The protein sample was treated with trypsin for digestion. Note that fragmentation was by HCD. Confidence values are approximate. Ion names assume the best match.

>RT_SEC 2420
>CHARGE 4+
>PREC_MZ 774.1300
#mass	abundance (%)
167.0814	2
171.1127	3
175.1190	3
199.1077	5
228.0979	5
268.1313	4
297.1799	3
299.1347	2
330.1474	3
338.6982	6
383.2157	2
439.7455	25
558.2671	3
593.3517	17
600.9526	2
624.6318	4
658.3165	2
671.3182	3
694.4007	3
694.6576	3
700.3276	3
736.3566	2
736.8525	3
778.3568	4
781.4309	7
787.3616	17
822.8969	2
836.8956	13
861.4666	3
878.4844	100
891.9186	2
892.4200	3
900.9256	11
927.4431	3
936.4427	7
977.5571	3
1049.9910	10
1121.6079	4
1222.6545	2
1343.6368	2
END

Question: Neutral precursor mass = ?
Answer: Applying (m/z − 1.00728) × 4 yields 3092.491 Da.

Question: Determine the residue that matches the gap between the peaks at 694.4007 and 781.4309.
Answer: Between the peaks lies a gap of 87.0302, matching serine (S), for which the residue mass is 87.0320.

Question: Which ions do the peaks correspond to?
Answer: 171.1127 [a2] | 175.1190 [y1] | 199.1077 [b2] | 297.1799 [y5 2+] | 330.1474 [b3] | 338.6982 [y6-H2O 2+] | 383.2157 [y3] | 439.7455 [y8 2+] | 593.3517 [y5] | 694.4007 [y6] | 700.3276 [b7] | 778.3568 [b15-H2O 2+] | 781.4309 [y7] | 787.3616 [b15 2+] | 836.8956 [b16 2+] | 878.4844 [y8] | 891.9186 [b17-H2O 2+] | 892.4200 [b17-NH3 2+] | 900.9256 [b17 2+] | 927.4431 [b18-H2O 2+] | 936.4427 [b18 2+] | 977.5571 [y9] | 1049.9910 [b21-H2O 2+] | 1121.6079 [y11] | 1222.6545 [y12]

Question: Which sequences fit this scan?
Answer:
1. TPMPSSVEAERTDTAVQATGSVPSTPIAHR - 90%